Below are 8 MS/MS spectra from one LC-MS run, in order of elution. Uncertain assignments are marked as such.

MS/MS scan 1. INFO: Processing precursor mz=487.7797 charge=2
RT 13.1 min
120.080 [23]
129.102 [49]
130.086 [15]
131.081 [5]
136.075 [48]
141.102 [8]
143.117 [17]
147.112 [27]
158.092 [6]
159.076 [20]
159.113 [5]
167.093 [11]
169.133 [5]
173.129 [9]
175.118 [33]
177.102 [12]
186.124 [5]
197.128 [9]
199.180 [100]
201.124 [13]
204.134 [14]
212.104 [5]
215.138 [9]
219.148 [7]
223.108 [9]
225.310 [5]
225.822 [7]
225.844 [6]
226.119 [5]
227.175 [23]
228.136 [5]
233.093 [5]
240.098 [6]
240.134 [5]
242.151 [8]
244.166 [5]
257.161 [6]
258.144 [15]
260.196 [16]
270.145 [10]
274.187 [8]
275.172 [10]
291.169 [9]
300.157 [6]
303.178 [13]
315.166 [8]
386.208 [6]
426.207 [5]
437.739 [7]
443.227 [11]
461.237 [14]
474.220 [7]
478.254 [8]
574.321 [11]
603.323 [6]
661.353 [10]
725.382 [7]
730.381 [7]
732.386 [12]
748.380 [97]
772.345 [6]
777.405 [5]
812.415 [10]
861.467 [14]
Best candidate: IISSIE[Carbamidomethyl]QK, probability 60% or ILSSIE[Carbamidomethyl]QK, probability 25%
Annotation (top candidate): 129.102: y1-H2O, 130.086: y1-NH3, 147.112: y1, 199.180: a2, 227.175: b2, 257.161: y2-H2O, 258.144: y2-NH3, 275.172: y2, 443.227: y3-H2O, 461.237: y3, 474.220: internal SSIE[Carbamidomethyl], 574.321: y4, 661.353: y5, 730.381: y6-H2O, 748.380: y6, 861.467: y7

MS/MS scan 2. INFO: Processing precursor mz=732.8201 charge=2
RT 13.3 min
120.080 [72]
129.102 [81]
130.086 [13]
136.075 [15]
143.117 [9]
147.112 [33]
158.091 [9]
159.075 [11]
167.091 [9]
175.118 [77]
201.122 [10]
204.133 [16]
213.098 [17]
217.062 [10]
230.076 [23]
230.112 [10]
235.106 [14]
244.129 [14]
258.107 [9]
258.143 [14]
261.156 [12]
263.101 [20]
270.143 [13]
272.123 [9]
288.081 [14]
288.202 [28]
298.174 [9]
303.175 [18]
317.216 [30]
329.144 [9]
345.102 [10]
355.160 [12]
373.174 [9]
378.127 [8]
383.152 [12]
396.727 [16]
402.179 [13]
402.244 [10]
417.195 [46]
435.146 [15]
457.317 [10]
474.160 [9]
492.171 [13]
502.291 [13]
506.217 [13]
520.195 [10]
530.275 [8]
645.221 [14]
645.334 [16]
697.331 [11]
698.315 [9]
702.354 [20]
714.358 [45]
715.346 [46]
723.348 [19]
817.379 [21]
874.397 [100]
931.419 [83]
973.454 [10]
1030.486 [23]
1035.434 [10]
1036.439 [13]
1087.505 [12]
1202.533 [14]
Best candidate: FDDGVGGDNE[Carbamidomethyl]VQR, probability 35% or FDDGVGGD[Carbamidomethyl]NEVQR, probability 35%
Annotation (top candidate): 120.080: immonium F, 158.091: y1-NH3, 175.118: y1, 230.076: internal GGD, 235.106: a2, 263.101: b2, 272.123: internal DGV, 288.081: internal DDG, 303.175: y2, 329.144: internal DGVG, 378.127: b3, 402.244: y3, 435.146: b4, 702.354: y5, 817.379: y6, 874.397: y7, 931.419: y8, 1030.486: y9, 1087.505: y10, 1202.533: y11

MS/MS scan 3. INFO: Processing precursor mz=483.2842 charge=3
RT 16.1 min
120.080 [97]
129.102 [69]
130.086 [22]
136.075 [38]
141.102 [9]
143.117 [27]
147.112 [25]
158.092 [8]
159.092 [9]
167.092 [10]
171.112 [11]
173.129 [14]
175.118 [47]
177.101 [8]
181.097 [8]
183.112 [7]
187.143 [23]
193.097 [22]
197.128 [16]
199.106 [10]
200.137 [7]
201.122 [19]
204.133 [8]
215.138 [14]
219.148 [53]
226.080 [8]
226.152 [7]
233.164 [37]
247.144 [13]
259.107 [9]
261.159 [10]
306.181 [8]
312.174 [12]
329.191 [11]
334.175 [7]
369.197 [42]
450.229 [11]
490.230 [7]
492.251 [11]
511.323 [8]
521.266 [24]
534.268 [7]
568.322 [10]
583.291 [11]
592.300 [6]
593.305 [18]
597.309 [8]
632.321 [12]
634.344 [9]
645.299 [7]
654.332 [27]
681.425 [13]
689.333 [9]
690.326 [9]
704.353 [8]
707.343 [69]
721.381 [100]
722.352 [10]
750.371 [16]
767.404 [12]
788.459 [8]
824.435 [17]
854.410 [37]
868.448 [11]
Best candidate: KLAPTIGIAVDH[Carbamidomethyl]R, probability 70%
Annotation: 158.092: y1-NH3, 175.118: y1, 197.128: b4-NH3^2, 369.197: y2, 511.323: b5, 568.322: y10^2, 583.291: y4, 654.332: y5, 681.425: b7, 767.404: y6, 824.435: y7

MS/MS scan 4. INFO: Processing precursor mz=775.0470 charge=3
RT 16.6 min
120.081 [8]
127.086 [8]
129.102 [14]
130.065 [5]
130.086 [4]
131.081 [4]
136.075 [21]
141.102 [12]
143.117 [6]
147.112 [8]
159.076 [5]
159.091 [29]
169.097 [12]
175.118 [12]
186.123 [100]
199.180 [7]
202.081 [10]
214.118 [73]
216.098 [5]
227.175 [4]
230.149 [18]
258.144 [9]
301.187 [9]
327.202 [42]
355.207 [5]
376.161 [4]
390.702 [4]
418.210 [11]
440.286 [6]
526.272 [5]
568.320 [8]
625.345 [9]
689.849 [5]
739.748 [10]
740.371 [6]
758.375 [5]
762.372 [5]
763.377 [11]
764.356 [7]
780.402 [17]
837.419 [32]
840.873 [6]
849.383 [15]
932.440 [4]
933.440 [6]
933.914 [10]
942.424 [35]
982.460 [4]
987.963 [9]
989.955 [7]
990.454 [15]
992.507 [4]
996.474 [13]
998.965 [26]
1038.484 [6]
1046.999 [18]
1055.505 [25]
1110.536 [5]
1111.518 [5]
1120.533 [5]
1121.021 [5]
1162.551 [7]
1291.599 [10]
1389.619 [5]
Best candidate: NVIIWGNHSSSQYPDVNH[Carbamidomethyl]AK, probability 35% or NVIIWGNHSSSQYPD[Carbamidomethyl]VNHAK, probability 30%
Annotation (top candidate): 129.102: y1-H2O, 130.086: y1-NH3, 136.075: immonium Y, 147.112: y1, 159.091: immonium W, 186.123: a2, 199.180: internal II-CO, 214.118: b2, 216.098: internal SQ, 227.175: internal II, 327.202: b3, 440.286: b4, 526.272: y4, 625.345: y5, 740.371: y6, 780.402: b7-NH3, 837.419: y7, 840.873: y15-NH3^2, 849.383: y15^2, 933.914: y16-NH3^2, 942.424: y16^2, 989.955: y17-H2O^2, 990.454: y17-NH3^2, 998.965: y17^2, 1046.999: y18-NH3^2, 1055.505: y18^2, 1110.536: y9-H2O, 1111.518: y9-NH3

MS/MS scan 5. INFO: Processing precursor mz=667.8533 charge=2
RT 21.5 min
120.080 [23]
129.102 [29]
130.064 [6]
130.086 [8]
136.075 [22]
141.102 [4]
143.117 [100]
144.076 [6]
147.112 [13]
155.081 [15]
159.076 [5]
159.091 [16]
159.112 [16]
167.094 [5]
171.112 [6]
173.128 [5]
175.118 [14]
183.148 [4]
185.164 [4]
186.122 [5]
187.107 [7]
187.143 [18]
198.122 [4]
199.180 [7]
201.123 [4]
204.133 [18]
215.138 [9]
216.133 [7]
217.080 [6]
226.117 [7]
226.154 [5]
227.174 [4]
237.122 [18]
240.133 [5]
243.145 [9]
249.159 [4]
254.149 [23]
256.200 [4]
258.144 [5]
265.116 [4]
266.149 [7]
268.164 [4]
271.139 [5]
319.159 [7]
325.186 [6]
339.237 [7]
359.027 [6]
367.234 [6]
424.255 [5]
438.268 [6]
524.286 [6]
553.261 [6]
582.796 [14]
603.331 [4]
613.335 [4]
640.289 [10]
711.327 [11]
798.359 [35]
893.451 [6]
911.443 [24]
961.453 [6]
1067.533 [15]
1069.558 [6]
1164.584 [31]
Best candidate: [Carbamidomethyl]-IPGVISASSFDGK, probability 90%
Modifications: carbamidomethylation on the N-terminus
Annotation: 120.080: immonium F, 129.102: y1-H2O, 130.086: y1-NH3, 143.117: a1, 147.112: y1, 155.081: internal PG, 159.076: internal SA, 171.112: b1, 173.128: internal IS-CO, 186.122: y2-H2O, 187.107: y2-NH3, 201.123: internal IS, 204.133: y2, 254.149: internal PGV, 268.164: b2, 319.159: y3, 325.186: b3, 367.234: internal PGVI, 424.255: b4, 553.261: y5, 582.796: y12^2, 640.289: y6, 711.327: y7, 798.359: y8, 911.443: y9, 1067.533: y11, 1164.584: y12

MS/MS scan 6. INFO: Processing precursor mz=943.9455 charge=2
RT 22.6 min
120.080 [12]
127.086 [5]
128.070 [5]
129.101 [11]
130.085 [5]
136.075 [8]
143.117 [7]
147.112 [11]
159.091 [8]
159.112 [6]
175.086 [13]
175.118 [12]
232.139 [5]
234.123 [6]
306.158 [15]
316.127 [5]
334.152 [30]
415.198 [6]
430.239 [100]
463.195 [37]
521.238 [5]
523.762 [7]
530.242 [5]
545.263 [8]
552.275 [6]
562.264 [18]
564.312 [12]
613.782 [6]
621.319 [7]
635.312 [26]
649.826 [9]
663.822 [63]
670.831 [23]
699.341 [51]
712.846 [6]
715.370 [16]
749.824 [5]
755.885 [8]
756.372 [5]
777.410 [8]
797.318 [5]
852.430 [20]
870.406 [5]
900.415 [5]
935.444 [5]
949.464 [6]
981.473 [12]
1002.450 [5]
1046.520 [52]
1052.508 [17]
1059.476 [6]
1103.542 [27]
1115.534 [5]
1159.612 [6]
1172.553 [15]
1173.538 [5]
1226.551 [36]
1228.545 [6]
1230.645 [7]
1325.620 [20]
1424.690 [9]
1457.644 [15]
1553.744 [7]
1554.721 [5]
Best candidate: FWEVVC[Propionamide]AEHGIDPTGR, probability 90%
Modifications: propionamide on C6
Annotation: 120.080: immonium F, 159.091: immonium W, 175.118: y1, 232.139: y2, 306.158: a2, 316.127: internal WE, 334.152: b2, 415.198: internal WEV, 430.239: y4, 463.195: b3, 545.263: y5, 562.264: b4, 613.782: y11^2, 712.846: y13^2, 715.370: y7, 852.430: y8, 870.406: y15^2, 981.473: y9, 1052.508: y10, 1226.551: y11, 1325.620: y12, 1424.690: y13, 1457.644: b12, 1553.744: y14

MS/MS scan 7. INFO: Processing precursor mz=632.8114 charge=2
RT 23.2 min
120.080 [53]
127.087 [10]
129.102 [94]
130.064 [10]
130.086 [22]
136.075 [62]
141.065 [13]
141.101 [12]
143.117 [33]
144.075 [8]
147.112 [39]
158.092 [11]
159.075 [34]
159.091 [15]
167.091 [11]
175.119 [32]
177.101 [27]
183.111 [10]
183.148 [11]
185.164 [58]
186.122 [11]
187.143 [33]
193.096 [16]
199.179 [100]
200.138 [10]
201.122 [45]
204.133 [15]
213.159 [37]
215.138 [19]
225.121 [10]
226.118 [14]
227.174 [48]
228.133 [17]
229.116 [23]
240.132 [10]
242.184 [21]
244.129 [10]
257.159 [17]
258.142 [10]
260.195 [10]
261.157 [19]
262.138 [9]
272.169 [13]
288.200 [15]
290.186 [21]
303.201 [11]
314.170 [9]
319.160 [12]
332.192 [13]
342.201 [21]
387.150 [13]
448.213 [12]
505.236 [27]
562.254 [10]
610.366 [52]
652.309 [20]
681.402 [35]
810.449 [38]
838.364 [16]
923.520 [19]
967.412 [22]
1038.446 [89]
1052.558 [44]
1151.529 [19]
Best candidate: ILAEE[Carbamidomethyl]FGWDK, probability 70%
Annotation: 120.080: immonium F, 129.102: y1-H2O, 130.086: y1-NH3, 147.112: y1, 159.091: immonium W, 199.179: a2, 227.174: b2, 244.129: y2-H2O, 262.138: y2, 314.170: internal LAE, 387.150: internal AEE[Carbamidomethyl], 448.213: y3, 505.236: y4, 652.309: y5, 838.364: y6, 967.412: y7, 1038.446: y8, 1151.529: y9

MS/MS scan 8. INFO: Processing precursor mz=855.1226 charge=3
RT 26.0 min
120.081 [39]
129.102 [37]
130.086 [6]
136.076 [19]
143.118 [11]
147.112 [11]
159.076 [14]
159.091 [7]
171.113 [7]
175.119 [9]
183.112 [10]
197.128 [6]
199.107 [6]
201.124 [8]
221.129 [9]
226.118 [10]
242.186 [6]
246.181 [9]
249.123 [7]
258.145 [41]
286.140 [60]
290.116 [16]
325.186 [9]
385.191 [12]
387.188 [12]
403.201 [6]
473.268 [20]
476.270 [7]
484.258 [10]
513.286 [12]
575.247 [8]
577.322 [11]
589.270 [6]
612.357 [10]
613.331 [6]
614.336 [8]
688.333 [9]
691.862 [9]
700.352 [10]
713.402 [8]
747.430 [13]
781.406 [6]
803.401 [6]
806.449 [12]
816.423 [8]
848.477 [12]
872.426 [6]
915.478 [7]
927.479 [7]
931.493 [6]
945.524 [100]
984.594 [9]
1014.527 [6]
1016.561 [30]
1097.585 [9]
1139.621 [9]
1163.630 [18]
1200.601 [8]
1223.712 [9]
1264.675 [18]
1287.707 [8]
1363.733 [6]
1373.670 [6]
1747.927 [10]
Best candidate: [Carbamidomethyl]-VETGMIKPGMVVTFAPTGLTTEVK, probability 55% or VE[Carbamidomethyl]TGMIKPGMVVTFAPTGLTTEVK, probability 15%
Annotation (top candidate): 120.081: immonium F, 129.102: a1, 130.086: y1-NH3, 143.118: internal GL-CO, 147.112: y1, 159.076: internal TG, 171.113: internal GL, 183.112: internal VT-H2O, 199.107: internal PT, 201.124: internal VT, 221.129: internal TF-CO, 242.186: internal IK, 246.181: y2, 249.123: internal TF, 258.145: a2, 286.140: b2, 290.116: internal TGM, 385.191: internal PGMV, 387.188: b3, 403.201: internal TGMI, 473.268: y9^2, 476.270: y4, 484.258: internal PGMVV, 575.247: b5, 577.322: y5, 688.333: b6, 691.862: b13-H2O^2, 747.430: y7, 816.423: b7, 848.477: y8, 945.524: y9, 1016.561: y10, 1139.621: y22^2, 1163.630: y11, 1200.601: b11, 1264.675: y12, 1363.733: y13, 1747.927: y17

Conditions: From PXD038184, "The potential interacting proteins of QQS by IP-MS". Sample: Arabidopsis thaliana. Proteins were digested with trypsin. Setup: LTQ, HCD.